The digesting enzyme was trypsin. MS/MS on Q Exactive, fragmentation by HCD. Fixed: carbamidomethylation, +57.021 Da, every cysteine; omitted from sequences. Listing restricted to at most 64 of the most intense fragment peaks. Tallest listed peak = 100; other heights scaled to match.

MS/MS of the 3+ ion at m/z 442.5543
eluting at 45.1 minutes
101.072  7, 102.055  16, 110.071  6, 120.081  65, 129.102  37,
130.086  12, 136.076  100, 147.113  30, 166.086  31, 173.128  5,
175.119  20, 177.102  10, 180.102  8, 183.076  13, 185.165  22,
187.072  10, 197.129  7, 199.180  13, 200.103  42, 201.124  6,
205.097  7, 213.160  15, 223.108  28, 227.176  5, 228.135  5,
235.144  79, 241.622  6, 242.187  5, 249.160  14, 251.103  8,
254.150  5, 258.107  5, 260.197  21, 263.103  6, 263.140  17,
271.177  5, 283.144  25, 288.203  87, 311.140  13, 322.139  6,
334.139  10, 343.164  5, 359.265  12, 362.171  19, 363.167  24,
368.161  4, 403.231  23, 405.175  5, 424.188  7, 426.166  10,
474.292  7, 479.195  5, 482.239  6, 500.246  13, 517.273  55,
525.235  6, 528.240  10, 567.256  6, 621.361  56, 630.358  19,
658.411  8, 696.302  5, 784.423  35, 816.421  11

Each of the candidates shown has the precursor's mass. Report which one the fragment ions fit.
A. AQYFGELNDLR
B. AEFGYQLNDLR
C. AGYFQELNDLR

AQYFGELNDLR, candidate A. Matching b and y ions: 10 for A, 7 for B and 7 for C.

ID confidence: secure
Fragment matches:
imm(Y) 136.076
y2 288.203
imm(F) 120.081
y4 517.273
b2 200.103
int YF-28 283.144
b3 363.167
y3 403.231
y1 175.119
y5 630.358
imm(E) 102.055
b2-17 183.076
y4-17 500.246
int YF 311.140
y7 816.421
int FGE 334.139
int GE 187.072
int FG-28 177.102
int FG 205.097
imm(Q) 101.072
b5 567.256
b6 696.302
int LN 228.135
y2-17 271.177
int YFG 368.161